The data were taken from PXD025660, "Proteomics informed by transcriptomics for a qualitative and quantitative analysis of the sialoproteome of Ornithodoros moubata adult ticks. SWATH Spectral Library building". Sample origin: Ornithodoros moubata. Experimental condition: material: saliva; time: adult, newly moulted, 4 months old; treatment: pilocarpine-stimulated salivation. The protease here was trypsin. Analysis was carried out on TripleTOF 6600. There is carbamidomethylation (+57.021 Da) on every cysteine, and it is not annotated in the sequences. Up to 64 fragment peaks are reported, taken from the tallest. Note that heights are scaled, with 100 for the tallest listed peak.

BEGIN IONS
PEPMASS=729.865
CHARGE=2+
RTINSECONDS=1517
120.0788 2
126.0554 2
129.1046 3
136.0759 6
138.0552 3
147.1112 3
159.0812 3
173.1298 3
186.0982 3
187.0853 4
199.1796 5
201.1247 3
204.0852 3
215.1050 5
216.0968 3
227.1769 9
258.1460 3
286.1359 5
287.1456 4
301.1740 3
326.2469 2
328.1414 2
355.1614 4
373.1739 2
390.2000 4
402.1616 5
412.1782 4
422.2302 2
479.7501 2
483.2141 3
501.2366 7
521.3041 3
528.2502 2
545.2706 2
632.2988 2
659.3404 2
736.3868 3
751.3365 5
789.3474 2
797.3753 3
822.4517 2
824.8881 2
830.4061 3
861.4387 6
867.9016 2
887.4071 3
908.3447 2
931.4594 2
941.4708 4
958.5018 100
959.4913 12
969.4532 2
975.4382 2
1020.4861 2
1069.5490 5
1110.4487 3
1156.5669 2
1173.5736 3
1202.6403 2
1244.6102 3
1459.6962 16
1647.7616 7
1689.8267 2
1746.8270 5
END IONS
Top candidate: VDASQPPNEVFQK
Match confidence: secure, 99%
Could also be: none
Formula: C64H99N17O22
Calculated mass: 1457.7151 Da
Intensity explained: 58%
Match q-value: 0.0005
Protein's organism: Ornithodoros moubata
Measured neutral mass: 1457.715 Da
Order taken from the database: V1-D2, P7-E9, F11-Q12
Marked peaks:
mz,ion
120.0788,imm. F
129.1046,y1-H2O
147.1112,y1
215.1050,b2
216.0968,int(SQ)
258.1460,a3
286.1359,b3
355.1614,b4-H2O
373.1739,b4
402.1616,int(DASQ)
422.2302,y3
479.7501,y8 2+
483.2141,b5-H2O
501.2366,b5
521.3041,y4
861.4387,y7
941.4708,y8-NH3
958.5018,y8
959.4913,y8 iso1
1020.4861,b10-NH3
1069.5490,y9-NH3
1156.5669,y10-NH3
1173.5736,y10
1244.6102,y11